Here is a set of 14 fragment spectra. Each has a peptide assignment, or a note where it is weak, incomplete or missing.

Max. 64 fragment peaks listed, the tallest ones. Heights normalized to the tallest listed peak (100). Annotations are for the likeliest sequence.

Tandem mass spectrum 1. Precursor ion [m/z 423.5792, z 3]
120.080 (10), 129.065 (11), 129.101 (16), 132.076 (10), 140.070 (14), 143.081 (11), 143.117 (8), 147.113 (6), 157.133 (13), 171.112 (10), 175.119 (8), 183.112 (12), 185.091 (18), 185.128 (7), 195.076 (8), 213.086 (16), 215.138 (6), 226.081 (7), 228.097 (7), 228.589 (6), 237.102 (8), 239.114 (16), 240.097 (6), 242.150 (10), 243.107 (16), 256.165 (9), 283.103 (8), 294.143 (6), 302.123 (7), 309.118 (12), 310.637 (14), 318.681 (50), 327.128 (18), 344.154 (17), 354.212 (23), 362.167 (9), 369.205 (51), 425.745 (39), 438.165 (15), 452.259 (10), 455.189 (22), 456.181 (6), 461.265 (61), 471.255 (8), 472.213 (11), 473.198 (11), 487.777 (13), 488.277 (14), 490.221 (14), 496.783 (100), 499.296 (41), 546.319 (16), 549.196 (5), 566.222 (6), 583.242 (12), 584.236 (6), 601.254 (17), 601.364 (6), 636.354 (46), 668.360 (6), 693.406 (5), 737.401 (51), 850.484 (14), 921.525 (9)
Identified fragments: nothing assigned
ID: unknown

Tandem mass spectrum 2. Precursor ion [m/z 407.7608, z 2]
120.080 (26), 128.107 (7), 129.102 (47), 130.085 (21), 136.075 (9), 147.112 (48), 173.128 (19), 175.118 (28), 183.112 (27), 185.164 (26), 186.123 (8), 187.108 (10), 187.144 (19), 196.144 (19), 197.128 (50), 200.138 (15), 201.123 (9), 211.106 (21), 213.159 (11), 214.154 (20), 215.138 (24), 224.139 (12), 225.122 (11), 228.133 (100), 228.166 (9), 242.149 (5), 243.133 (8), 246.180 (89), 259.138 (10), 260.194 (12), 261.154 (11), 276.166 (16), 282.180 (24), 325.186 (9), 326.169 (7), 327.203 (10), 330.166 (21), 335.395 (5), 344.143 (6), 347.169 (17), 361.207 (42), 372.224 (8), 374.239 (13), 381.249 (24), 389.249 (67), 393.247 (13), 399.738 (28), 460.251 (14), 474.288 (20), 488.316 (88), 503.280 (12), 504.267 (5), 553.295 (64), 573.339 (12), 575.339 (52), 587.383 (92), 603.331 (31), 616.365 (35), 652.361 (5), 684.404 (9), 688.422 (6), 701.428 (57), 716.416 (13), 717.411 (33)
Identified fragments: y1 +R = 175.12 | y2 +T = 276.17 | y3 +I = 389.25 | y4 +V = 488.32 | y5 +V = 587.38 | y6 +N = 701.43 | b2 +LN = 228.13 | b3 +V = 327.20 | y2-NH3 = 259.14 | y3-NH3 = 372.22 | y6-NH3 = 684.40 | b2-NH3 = 211.11 | a2 = 200.14
ID: LNVVITR
Estimated probability: 90%
Other candidates: none close
Mods: none; Formula: C36H67N11O10; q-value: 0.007

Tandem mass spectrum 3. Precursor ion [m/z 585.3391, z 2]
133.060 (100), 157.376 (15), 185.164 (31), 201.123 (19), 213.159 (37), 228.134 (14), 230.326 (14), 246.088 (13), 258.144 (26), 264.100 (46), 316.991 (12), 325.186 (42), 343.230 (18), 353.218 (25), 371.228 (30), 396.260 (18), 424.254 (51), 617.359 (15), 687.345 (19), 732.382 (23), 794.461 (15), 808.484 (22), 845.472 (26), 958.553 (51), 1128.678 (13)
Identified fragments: nothing assigned
ID: no reliable match

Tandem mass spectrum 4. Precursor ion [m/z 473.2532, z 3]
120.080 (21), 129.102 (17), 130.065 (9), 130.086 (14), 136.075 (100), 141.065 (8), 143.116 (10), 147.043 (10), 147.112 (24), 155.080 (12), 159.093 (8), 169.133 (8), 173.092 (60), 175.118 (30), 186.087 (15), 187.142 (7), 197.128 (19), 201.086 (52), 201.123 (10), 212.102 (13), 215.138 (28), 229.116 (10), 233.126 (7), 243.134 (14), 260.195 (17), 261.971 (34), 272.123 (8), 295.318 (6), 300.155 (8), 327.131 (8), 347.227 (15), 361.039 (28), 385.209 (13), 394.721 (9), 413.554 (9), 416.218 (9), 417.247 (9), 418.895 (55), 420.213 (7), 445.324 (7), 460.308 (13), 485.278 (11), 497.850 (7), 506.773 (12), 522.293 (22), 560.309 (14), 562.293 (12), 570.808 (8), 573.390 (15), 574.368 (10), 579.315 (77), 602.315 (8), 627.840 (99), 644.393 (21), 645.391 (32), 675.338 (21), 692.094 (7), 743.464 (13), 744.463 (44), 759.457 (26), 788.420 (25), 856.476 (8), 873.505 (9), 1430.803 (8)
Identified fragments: nothing assigned
ID: unknown

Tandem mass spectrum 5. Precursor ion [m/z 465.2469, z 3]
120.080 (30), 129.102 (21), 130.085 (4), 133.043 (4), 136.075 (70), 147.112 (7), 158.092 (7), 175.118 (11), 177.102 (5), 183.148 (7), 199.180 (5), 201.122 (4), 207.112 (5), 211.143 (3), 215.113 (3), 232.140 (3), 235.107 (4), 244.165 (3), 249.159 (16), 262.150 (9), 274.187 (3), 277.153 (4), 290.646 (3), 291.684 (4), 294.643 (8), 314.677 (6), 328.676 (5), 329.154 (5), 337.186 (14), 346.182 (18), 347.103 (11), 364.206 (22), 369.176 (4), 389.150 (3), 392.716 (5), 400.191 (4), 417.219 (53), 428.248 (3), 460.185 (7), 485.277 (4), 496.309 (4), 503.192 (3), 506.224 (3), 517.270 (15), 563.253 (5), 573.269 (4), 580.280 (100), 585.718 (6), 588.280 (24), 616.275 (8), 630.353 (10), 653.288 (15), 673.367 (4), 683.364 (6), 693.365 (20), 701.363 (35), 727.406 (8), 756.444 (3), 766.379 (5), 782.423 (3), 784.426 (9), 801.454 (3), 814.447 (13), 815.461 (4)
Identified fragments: nothing assigned
ID: unassigned

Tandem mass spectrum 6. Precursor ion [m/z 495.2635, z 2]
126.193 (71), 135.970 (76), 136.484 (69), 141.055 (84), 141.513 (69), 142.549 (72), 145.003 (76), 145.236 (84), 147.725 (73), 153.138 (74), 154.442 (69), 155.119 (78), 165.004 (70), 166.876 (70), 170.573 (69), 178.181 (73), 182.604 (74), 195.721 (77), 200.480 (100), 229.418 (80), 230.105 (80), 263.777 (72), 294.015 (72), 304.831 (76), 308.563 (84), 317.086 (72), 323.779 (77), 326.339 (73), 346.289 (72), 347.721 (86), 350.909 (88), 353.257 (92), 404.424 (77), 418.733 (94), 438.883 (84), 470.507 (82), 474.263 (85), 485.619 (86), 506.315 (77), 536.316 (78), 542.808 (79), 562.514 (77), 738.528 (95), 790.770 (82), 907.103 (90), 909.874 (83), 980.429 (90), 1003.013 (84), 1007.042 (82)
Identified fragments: nothing assigned
ID: unknown

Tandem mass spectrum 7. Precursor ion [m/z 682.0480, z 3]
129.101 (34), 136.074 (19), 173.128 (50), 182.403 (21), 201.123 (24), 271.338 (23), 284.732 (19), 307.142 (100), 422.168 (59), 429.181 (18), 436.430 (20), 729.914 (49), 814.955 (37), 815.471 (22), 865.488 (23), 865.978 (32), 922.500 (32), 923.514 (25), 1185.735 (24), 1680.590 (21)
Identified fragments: y13^2 = 729.91 | y15^2 +GI = 814.96 | y16^2 +T = 865.49 | y17^2 +N = 922.50 | b2 +SL = 201.12 | a2 = 173.13 | imm Y = 136.07
ID: SLNTGIVTLVNYGNRVPAR
Estimated probability: 60%
Other candidates: none close

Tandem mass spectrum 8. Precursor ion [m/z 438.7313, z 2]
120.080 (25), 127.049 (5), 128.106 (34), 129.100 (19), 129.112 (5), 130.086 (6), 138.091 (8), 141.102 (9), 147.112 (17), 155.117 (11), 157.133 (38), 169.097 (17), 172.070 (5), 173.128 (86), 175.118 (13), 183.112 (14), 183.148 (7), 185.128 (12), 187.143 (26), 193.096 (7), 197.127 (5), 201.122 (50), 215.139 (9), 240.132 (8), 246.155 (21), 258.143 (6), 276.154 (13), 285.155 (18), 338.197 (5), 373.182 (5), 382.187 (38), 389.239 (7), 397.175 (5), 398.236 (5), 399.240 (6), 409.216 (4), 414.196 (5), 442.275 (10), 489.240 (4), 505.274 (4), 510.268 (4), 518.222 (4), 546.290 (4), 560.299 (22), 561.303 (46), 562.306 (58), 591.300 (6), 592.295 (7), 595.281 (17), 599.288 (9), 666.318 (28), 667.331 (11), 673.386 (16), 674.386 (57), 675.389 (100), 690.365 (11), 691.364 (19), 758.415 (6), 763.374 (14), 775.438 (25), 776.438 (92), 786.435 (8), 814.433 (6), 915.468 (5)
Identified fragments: nothing assigned
ID: no confident match

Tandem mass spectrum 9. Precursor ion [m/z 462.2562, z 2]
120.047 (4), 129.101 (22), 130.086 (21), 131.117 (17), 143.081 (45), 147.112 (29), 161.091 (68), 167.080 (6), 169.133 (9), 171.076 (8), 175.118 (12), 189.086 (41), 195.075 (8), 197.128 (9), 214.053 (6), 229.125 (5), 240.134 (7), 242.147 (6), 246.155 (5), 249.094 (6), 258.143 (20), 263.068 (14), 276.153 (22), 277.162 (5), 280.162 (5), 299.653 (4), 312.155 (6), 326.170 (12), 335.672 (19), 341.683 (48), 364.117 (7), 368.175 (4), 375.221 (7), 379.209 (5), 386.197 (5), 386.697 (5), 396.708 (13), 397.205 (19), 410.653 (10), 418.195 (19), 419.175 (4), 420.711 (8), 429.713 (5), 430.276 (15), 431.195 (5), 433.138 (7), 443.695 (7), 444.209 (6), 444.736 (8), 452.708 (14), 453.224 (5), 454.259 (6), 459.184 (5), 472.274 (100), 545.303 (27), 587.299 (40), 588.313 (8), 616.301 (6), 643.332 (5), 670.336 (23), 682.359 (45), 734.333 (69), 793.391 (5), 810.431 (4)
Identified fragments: y1 +R = 175.12 | y2 +A = 246.16 | y4 +AI = 430.28 | y5 +D = 545.30 | y6 +H = 682.36 | y6^2 = 341.68 | y7 +Q = 810.43 | b2 +LQ = 242.15 | b3 +H = 379.21 | y7-NH3 = 793.39 | y7-H2O^2 = 396.71 | y7-NH3^2 = 397.21
ID: LQHDAIAR
Estimated probability: 90%
Other candidates: none close
Mods: none; Formula: C39H66N14O12; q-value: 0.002

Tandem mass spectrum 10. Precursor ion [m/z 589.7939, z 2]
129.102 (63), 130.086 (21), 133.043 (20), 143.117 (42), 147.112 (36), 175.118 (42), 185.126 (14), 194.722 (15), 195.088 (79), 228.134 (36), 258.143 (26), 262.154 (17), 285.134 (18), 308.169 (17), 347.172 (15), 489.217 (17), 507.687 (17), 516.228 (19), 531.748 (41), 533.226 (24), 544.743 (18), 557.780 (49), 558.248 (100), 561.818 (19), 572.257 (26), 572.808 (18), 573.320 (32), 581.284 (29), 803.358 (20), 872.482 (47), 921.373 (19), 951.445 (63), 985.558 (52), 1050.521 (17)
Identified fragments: nothing assigned
ID: no peptide assigned

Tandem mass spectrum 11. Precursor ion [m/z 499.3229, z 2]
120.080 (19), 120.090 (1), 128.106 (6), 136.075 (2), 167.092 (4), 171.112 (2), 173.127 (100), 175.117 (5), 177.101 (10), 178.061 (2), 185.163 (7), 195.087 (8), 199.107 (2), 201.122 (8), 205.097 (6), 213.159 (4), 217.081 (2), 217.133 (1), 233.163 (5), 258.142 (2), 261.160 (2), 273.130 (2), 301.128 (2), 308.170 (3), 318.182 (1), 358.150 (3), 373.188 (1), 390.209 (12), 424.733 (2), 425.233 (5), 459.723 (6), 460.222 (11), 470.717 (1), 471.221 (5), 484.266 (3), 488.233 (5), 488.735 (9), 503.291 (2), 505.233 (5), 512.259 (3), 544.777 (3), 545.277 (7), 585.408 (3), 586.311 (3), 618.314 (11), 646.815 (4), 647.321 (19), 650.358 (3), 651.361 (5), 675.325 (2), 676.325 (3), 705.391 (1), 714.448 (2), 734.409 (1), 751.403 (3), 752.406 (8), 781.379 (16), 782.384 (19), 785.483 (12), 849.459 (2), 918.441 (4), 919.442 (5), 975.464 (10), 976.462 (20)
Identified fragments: y1 +R = 175.12 | y5 = 585.41 | y6 +E = 714.45 | y7 +A = 785.48 | b2 +LV = 213.16 | a2 = 185.16
ID: LVAELVVVR
Estimated probability: 55%
Other candidates: none close

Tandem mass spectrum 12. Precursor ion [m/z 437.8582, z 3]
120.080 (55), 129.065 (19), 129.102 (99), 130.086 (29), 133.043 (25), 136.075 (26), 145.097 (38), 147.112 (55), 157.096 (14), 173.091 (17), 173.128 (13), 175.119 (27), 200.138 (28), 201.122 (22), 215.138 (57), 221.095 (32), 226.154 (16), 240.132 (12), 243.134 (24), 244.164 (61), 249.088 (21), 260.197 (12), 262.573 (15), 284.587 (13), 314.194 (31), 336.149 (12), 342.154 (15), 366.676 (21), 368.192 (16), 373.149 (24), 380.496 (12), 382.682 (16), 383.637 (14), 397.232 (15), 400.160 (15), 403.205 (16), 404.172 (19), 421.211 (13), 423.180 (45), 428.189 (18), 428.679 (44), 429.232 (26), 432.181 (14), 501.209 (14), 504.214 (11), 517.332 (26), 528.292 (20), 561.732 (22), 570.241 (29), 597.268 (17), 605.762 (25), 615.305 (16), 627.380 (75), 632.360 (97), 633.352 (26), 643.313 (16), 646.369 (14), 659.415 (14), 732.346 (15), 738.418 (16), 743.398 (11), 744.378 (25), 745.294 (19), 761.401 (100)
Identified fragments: nothing assigned
ID: none found

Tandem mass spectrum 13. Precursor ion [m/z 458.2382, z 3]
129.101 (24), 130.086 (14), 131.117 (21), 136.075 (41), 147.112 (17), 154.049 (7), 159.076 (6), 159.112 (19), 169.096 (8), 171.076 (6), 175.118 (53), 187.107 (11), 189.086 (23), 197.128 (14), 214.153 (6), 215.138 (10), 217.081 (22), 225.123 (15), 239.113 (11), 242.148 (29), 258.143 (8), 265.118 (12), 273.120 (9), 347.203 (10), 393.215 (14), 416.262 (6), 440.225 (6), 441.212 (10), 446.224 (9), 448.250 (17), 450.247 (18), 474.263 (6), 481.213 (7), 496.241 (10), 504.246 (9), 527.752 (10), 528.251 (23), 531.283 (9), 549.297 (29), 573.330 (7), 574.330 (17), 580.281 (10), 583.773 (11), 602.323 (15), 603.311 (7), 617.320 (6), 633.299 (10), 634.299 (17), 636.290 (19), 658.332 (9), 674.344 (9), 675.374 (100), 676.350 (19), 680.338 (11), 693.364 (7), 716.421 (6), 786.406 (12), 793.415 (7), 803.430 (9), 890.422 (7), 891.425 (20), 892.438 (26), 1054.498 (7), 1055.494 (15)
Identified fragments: y1 +R = 175.12 | y3 +TA = 347.20 | y4 +T = 448.25 | y5 +T = 549.30 | y6 +M = 680.34 | y7 +I = 793.42 | b4 = 481.21 | b5 +V = 580.28 | b6 +I = 693.36 | y5-H2O = 531.28
ID: NQTHVIMTTTAR
Estimated probability: 99%
Other candidates: none close
Mods: none; Formula: C56H97N19O19S; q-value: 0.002

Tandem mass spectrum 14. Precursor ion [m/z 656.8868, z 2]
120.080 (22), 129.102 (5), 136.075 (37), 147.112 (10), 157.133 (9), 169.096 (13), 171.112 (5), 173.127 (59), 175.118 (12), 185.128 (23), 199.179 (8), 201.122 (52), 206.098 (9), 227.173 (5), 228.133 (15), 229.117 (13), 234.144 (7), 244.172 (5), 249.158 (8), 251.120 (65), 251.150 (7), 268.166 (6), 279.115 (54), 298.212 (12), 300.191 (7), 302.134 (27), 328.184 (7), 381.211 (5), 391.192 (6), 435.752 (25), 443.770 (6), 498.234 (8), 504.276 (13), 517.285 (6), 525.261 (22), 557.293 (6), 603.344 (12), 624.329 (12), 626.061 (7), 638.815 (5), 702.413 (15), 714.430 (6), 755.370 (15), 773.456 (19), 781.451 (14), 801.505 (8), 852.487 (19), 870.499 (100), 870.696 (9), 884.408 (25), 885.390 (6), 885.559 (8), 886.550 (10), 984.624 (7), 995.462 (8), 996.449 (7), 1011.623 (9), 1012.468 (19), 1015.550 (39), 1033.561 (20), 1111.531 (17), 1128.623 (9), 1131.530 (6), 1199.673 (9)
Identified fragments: y3 +PDA = 302.13 | y7 = 781.45 | y8 +A = 852.49 | y9 +Y = 1015.55 | y10 +I = 1128.62 | y11 +A = 1199.67 | b2 +LA = 185.13 | b3 +I = 298.21 | b7 = 801.51 | b9 +PL = 1011.62 | b11-H2O^2 = 603.34 | a2 = 157.13 | imm Y = 136.08
ID: LAIYALRPLPDA
Estimated probability: 90%
Other candidates: none close
Mods: none; Formula: C62H101N15O16; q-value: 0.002

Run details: The sample analysed here came from Caenorhabditis elegans. Experimental condition: material: embryos; treatment: heat stress (26 °C); extract: GFP-Trap immunoprecipitation. enzyme=trypsin. How were the spectra acquired? On Orbitrap Exploris 480, using HCD.